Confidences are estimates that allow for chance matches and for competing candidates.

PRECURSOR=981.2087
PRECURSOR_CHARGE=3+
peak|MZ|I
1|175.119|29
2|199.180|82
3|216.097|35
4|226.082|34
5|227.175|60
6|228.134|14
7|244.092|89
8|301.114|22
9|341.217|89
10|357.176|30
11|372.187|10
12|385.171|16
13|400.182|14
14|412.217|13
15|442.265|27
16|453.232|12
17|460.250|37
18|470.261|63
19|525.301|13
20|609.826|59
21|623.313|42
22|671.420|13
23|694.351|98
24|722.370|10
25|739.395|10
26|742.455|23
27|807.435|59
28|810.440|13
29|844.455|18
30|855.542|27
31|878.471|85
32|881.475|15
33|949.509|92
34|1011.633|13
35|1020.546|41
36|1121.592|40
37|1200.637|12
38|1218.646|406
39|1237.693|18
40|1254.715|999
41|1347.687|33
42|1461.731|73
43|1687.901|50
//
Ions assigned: no assignments
Candidates: unidentified

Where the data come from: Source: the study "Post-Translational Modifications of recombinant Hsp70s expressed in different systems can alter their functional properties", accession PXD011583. SDS-PAGE gel sections (150–38 kDa) reduced with TCEP, alkylated with iodoacetamide, trypsin digested; C8 trap and C18AQ nano column, 90 min gradient; Q Exactive HCD data-dependent MS/MS with inclusion list of predicted PTM peptides. Measured on Q Exactive.